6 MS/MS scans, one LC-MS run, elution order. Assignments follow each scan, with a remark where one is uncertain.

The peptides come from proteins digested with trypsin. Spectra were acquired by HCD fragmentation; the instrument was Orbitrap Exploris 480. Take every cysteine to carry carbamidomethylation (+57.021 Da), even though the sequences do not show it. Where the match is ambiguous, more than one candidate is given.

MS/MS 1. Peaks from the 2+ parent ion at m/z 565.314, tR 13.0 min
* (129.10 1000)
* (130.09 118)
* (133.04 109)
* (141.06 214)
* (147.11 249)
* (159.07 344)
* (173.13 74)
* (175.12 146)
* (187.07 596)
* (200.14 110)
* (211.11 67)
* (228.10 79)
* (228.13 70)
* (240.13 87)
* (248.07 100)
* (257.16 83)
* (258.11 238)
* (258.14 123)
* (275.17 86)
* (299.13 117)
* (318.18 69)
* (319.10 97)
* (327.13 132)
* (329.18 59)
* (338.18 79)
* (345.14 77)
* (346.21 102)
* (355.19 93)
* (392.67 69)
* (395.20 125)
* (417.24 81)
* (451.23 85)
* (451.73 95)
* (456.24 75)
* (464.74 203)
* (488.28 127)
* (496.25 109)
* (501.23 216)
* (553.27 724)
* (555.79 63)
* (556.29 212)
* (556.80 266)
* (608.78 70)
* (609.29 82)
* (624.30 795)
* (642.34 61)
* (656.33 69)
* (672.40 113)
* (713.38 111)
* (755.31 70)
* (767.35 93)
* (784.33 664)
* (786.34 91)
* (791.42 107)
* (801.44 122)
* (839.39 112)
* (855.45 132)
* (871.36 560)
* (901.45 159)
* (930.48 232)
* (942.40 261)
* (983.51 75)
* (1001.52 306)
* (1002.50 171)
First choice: no peptide assigned

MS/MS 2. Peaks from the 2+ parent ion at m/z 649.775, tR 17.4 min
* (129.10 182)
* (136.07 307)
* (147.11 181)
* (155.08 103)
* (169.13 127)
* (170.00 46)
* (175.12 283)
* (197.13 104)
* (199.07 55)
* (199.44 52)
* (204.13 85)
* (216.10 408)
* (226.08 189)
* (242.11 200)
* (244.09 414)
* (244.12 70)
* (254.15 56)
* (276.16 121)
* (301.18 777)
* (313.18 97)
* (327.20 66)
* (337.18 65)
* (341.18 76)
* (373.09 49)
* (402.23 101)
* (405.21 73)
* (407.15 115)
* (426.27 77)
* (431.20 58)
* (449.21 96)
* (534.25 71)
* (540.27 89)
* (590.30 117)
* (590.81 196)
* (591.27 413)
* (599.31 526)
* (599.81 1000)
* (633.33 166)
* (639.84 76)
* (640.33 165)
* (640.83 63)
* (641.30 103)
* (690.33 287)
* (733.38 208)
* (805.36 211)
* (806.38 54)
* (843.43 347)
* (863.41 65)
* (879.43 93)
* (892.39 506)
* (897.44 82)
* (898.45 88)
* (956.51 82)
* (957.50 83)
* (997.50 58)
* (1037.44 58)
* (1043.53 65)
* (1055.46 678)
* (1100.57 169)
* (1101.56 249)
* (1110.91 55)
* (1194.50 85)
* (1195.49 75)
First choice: NEYSDVGEETR
Conf.: almost certain
Annotated peaks:
* (129.10 182) = none
* (136.07 307) = immonium Y
* (147.11 181) = none
* (155.08 103) = none
* (169.13 127) = none
* (170.00 46) = none
* (175.12 283) = y1
* (197.13 104) = none
* (199.07 55) = none
* (199.44 52) = none
* (204.13 85) = none
* (216.10 408) = a2
* (226.08 189) = b2-H2O
* (242.11 200) = none
* (244.09 414) = b2
* (244.12 70) = none
* (254.15 56) = none
* (276.16 121) = y2
* (301.18 777) = none
* (313.18 97) = none
* (327.20 66) = none
* (337.18 65) = none
* (341.18 76) = none
* (373.09 49) = none
* (402.23 101) = none
* (405.21 73) = y3
* (407.15 115) = b3
* (426.27 77) = none
* (431.20 58) = none
* (449.21 96) = none
* (534.25 71) = y4
* (540.27 89) = none
* (590.30 117) = none
* (590.81 196) = none
* (591.27 413) = y5
* (599.31 526) = none
* (599.81 1000) = none
* (633.33 166) = none
* (639.84 76) = none
* (640.33 165) = none
* (640.83 63) = none
* (641.30 103) = none
* (690.33 287) = y6
* (733.38 208) = none
* (805.36 211) = y7
* (806.38 54) = none
* (843.43 347) = none
* (863.41 65) = none
* (879.43 93) = none
* (892.39 506) = y8
* (897.44 82) = none
* (898.45 88) = none
* (956.51 82) = none
* (957.50 83) = none
* (997.50 58) = none
* (1037.44 58) = y9-H2O
* (1043.53 65) = none
* (1055.46 678) = y9
* (1100.57 169) = none
* (1101.56 249) = none
* (1110.91 55) = none
* (1194.50 85) = none
* (1195.49 75) = none

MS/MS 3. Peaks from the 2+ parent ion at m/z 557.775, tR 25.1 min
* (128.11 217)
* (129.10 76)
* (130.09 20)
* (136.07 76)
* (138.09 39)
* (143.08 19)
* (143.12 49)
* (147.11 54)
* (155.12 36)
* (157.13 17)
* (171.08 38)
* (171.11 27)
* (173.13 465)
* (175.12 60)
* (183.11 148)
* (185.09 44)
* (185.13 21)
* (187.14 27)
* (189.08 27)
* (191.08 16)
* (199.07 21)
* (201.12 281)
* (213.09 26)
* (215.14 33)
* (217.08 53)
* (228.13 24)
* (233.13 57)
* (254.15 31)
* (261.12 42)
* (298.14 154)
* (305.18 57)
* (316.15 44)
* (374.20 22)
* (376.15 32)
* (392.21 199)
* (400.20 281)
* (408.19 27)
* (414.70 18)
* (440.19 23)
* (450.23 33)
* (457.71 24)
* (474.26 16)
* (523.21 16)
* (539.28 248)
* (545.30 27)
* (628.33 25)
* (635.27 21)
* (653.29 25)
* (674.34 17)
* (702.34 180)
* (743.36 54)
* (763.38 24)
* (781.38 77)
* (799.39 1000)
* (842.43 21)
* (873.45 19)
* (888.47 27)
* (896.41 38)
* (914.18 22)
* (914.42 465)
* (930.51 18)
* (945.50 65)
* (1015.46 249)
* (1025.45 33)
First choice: VTDPYFSGTK
Conf.: almost certain
Annotated peaks:
* (128.11 217) = none
* (129.10 76) = y1-H2O
* (130.09 20) = y1-NH3
* (136.07 76) = immonium Y
* (138.09 39) = none
* (143.08 19) = none
* (143.12 49) = none
* (147.11 54) = y1
* (155.12 36) = none
* (157.13 17) = none
* (171.08 38) = none
* (171.11 27) = none
* (173.13 465) = a2
* (175.12 60) = none
* (183.11 148) = b2-H2O
* (185.09 44) = internal DP-CO
* (185.13 21) = none
* (187.14 27) = none
* (189.08 27) = internal TD-CO
* (191.08 16) = none
* (199.07 21) = internal TD-H2O
* (201.12 281) = b2
* (213.09 26) = internal DP
* (215.14 33) = none
* (217.08 53) = internal TD
* (228.13 24) = none
* (233.13 57) = internal PY-CO
* (254.15 31) = none
* (261.12 42) = internal PY
* (298.14 154) = b3-H2O
* (305.18 57) = y3
* (316.15 44) = b3
* (374.20 22) = y4-H2O
* (376.15 32) = none
* (392.21 199) = y4
* (400.20 281) = y7++
* (408.19 27) = internal PYF
* (414.70 18) = none
* (440.19 23) = none
* (450.23 33) = none
* (457.71 24) = y8++
* (474.26 16) = none
* (523.21 16) = internal DPYF
* (539.28 248) = y5
* (545.30 27) = none
* (628.33 25) = none
* (635.27 21) = none
* (653.29 25) = internal PYFSGT
* (674.34 17) = none
* (702.34 180) = y6
* (743.36 54) = none
* (763.38 24) = none
* (781.38 77) = y7-H2O
* (799.39 1000) = y7
* (842.43 21) = none
* (873.45 19) = none
* (888.47 27) = none
* (896.41 38) = y8-H2O
* (914.18 22) = none
* (914.42 465) = y8
* (930.51 18) = none
* (945.50 65) = none
* (1015.46 249) = y9
* (1025.45 33) = none

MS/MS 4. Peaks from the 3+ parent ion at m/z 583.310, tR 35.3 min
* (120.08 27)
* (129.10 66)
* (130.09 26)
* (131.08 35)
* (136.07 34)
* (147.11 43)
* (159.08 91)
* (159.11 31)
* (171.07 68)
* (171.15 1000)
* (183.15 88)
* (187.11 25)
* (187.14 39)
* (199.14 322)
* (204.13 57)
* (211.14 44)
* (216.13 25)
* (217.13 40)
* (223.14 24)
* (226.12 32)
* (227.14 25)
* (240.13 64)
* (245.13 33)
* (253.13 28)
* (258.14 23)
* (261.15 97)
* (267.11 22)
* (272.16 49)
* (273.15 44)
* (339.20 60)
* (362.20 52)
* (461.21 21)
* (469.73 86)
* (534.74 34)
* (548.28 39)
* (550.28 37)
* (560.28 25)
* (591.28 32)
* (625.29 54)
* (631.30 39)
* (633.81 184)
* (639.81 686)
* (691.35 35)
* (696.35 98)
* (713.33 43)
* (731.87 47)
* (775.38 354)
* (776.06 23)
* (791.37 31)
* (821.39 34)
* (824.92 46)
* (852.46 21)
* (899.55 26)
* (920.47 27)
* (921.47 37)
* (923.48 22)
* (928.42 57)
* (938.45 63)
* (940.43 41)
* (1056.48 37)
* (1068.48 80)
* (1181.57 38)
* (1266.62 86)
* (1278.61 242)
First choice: unidentified

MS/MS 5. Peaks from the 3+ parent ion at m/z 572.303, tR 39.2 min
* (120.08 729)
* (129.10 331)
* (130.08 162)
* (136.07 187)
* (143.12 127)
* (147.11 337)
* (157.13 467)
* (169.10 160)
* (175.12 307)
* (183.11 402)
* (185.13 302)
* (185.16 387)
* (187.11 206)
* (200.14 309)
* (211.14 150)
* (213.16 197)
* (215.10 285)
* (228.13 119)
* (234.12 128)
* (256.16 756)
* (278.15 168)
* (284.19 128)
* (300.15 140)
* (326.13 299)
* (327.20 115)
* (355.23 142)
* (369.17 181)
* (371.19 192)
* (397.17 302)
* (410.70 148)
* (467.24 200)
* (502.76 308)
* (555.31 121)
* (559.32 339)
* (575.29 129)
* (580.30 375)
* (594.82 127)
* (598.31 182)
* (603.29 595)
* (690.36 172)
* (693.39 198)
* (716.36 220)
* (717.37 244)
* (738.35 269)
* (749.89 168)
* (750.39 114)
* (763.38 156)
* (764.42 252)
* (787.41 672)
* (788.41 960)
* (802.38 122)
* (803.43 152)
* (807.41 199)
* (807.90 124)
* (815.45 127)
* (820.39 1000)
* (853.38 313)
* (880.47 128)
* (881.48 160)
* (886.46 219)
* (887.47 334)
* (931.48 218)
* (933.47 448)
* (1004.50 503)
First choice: QVDALAIAIGTSHGAYK
Conf.: highly likely
Annotated peaks:
* (120.08 729) = none
* (129.10 331) = y1-H2O
* (130.08 162) = y1-NH3
* (136.07 187) = immonium Y
* (143.12 127) = none
* (147.11 337) = y1
* (157.13 467) = none
* (169.10 160) = none
* (175.12 307) = none
* (183.11 402) = none
* (185.13 302) = none
* (185.16 387) = none
* (187.11 206) = none
* (200.14 309) = a2
* (211.14 150) = none
* (213.16 197) = none
* (215.10 285) = none
* (228.13 119) = b2
* (234.12 128) = none
* (256.16 756) = internal ALA
* (278.15 168) = none
* (284.19 128) = none
* (300.15 140) = internal DAL
* (326.13 299) = b3-NH3
* (327.20 115) = none
* (355.23 142) = internal IAIG
* (369.17 181) = none
* (371.19 192) = internal DALA
* (397.17 302) = b4-NH3
* (410.70 148) = y8++
* (467.24 200) = y9++
* (502.76 308) = y10++
* (555.31 121) = none
* (559.32 339) = none
* (575.29 129) = y5
* (580.30 375) = b6-H2O
* (594.82 127) = y12++
* (598.31 182) = b6
* (603.29 595) = none
* (690.36 172) = none
* (693.39 198) = b7-H2O
* (716.36 220) = none
* (717.37 244) = none
* (738.35 269) = none
* (749.89 168) = none
* (750.39 114) = none
* (763.38 156) = y7
* (764.42 252) = b8-H2O
* (787.41 672) = none
* (788.41 960) = none
* (802.38 122) = y8-H2O
* (803.43 152) = none
* (807.41 199) = none
* (807.90 124) = none
* (815.45 127) = none
* (820.39 1000) = y8
* (853.38 313) = none
* (880.47 128) = none
* (881.48 160) = none
* (886.46 219) = none
* (887.47 334) = none
* (931.48 218) = none
* (933.47 448) = y9
* (1004.50 503) = y10

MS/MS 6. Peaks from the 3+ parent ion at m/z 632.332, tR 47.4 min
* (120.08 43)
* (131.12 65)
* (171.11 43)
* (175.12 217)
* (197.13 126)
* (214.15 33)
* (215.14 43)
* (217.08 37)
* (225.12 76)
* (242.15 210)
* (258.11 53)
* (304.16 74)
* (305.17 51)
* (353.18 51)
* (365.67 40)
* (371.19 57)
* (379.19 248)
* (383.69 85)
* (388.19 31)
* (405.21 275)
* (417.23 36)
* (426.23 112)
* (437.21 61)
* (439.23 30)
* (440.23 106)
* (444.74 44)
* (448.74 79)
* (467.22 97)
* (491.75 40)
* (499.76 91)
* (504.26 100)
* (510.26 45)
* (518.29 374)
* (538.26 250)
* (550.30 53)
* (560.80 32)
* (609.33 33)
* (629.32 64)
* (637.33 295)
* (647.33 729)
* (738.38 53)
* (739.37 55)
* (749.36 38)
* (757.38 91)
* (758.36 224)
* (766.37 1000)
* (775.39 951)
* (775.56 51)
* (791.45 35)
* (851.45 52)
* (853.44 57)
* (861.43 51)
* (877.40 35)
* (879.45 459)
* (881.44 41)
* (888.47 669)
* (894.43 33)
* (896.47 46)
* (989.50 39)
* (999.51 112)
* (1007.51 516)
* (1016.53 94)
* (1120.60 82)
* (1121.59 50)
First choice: SELHAVEIQIQELTER
Conf.: almost certain
Annotated peaks:
* (120.08 43) = none
* (131.12 65) = none
* (171.11 43) = internal AV
* (175.12 217) = y1
* (197.13 126) = internal LT-H2O
* (214.15 33) = internal IQ-CO
* (215.14 43) = internal LT
* (217.08 37) = b2
* (225.12 76) = none
* (242.15 210) = internal IQ
* (258.11 53) = internal QE
* (304.16 74) = y2
* (305.17 51) = none
* (353.18 51) = internal EIQ-H2O
* (365.67 40) = none
* (371.19 57) = internal EIQ
* (379.19 248) = y6-H2O++
* (383.69 85) = b7++
* (388.19 31) = none
* (405.21 275) = y3
* (417.23 36) = none
* (426.23 112) = none
* (437.21 61) = none
* (439.23 30) = a4
* (440.23 106) = b8++
* (444.74 44) = y7++
* (448.74 79) = none
* (467.22 97) = b4
* (491.75 40) = none
* (499.76 91) = y8-H2O++
* (504.26 100) = b9++
* (510.26 45) = a5
* (518.29 374) = y4
* (538.26 250) = b5
* (550.30 53) = none
* (560.80 32) = b10++
* (609.33 33) = a6
* (629.32 64) = y5-H2O
* (637.33 295) = b6
* (647.33 729) = y5
* (738.38 53) = none
* (739.37 55) = none
* (749.36 38) = none
* (757.38 91) = y6-H2O
* (758.36 224) = y6-NH3
* (766.37 1000) = b7
* (775.39 951) = y6
* (775.56 51) = none
* (791.45 35) = none
* (851.45 52) = a8
* (853.44 57) = none
* (861.43 51) = none
* (877.40 35) = none
* (879.45 459) = b8
* (881.44 41) = none
* (888.47 669) = y7
* (894.43 33) = none
* (896.47 46) = none
* (989.50 39) = b9-H2O
* (999.51 112) = y8-NH3
* (1007.51 516) = b9
* (1016.53 94) = y8
* (1120.60 82) = b10
* (1121.59 50) = none